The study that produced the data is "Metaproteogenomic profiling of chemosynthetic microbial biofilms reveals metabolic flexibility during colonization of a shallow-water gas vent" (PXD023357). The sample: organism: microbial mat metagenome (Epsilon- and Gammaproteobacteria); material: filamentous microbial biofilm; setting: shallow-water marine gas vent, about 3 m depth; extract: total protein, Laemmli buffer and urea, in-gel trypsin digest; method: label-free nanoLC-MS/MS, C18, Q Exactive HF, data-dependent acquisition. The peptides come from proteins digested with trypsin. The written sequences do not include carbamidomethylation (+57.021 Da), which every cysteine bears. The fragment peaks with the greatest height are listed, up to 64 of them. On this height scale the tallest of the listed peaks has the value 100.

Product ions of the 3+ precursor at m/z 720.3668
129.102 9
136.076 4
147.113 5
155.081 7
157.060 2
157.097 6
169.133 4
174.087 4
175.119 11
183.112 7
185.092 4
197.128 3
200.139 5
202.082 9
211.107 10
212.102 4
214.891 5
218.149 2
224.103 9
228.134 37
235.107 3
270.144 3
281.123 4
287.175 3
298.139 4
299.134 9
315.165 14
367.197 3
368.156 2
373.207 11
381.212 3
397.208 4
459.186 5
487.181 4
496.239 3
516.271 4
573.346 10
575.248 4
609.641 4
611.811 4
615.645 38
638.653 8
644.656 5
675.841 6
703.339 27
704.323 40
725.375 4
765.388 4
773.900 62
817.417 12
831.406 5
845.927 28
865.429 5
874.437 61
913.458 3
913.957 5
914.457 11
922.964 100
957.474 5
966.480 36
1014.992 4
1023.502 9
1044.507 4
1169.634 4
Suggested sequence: INSPGGSPVQSGYINDEIRR
Certainty: 99%
Mods: none; Chemical formula: C91H147N29O32; Error: +0.9 ppm; Share of listed intensity explained: 75%; Cleavages seen: 12 of 19; Stretches of unproven order: S11-D16, E17-R19
Ions assigned: 175.119 -> y1, 573.346 -> y4, 287.175 -> y4²⁺, 611.811 -> y10²⁺, 675.841 -> y11²⁺, 725.375 -> y12²⁺, 773.900 -> y13²⁺, 817.417 -> y14²⁺, 845.927 -> y15²⁺, 874.437 -> y16²⁺, 922.964 -> y17²⁺, 615.645 -> y17³⁺, 966.480 -> y18²⁺, 644.656 -> y18³⁺, 1023.502 -> y19²⁺, 228.134 -> b2, 315.165 -> b3, 765.388 -> y13-NH3²⁺, 865.429 -> y16-H2O²⁺, 913.957 -> y17-H2O²⁺, 914.457 -> y17-NH3²⁺, 957.474 -> y18-H2O²⁺, 1014.992 -> y19-NH3²⁺, 211.107 -> b2-NH3, 298.139 -> b3-NH3, 200.139 -> a2, 155.081 -> internal-PG, 157.097 -> internal-SP-CO, 169.133 -> internal-PV-CO, 174.087 -> internal-NS-CO, 185.092 -> internal-SP, 197.128 -> internal-PV, 202.082 -> internal-NS, 212.102 -> internal-PGG, 281.123 -> internal-NSP-H2O, 299.134 -> internal-NSP, 136.076 -> immonium Y